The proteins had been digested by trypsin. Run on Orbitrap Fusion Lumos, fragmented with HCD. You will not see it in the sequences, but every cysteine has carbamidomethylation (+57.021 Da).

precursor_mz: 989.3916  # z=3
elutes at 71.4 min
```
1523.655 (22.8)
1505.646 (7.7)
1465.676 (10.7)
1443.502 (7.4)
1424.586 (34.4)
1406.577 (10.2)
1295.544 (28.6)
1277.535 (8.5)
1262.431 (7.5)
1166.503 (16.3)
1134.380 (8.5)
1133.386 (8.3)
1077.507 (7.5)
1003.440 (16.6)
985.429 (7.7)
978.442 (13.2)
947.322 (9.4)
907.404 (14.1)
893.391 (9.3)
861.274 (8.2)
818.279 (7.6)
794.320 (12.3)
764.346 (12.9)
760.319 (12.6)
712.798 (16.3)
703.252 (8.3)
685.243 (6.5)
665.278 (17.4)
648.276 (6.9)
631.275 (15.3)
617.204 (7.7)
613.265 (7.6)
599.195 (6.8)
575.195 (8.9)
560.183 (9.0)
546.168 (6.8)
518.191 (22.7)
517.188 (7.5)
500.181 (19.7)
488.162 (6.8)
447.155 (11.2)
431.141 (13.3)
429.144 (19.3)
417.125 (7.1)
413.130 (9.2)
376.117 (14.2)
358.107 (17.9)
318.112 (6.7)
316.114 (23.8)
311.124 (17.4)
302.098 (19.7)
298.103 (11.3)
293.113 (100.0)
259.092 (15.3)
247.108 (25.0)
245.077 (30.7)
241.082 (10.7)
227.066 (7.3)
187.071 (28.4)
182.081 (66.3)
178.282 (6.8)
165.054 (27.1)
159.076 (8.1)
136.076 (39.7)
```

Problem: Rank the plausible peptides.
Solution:
* EDMAALEKDYEEVGADSADGEDEGEEY (99%)

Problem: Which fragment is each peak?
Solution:
m/z 136.076: immonium Y
m/z 159.076: SA internal
m/z 182.081: y1
m/z 187.071: AD internal
m/z 227.066: b2-H2O
m/z 241.082: EE-H2O internal
m/z 245.077: b2
m/z 259.092: EE internal
m/z 293.113: y2-H2O
m/z 298.103: EGE-H2O internal
m/z 302.098: DGE internal
m/z 311.124: y2
m/z 316.114: EGE internal
m/z 318.112: DMA internal
m/z 358.107: b3-H2O
m/z 376.117: b3
m/z 417.125: DGED internal
m/z 429.144: b4-H2O
m/z 431.141: GEDE internal
m/z 447.155: b4
m/z 500.181: b5-H2O
m/z 518.191: b5
m/z 613.265: b6-H2O
m/z 631.275: b6
m/z 648.276: b11 2+
m/z 712.798: b12 2+
m/z 760.319: b7
m/z 985.429: b9-H2O
m/z 1003.440: b9
m/z 1166.503: b10
m/z 1277.535: b11-H2O
m/z 1295.544: b11
m/z 1406.577: b12-H2O
m/z 1424.586: b12
m/z 1443.502: y14
m/z 1505.646: b13-H2O
m/z 1523.655: b13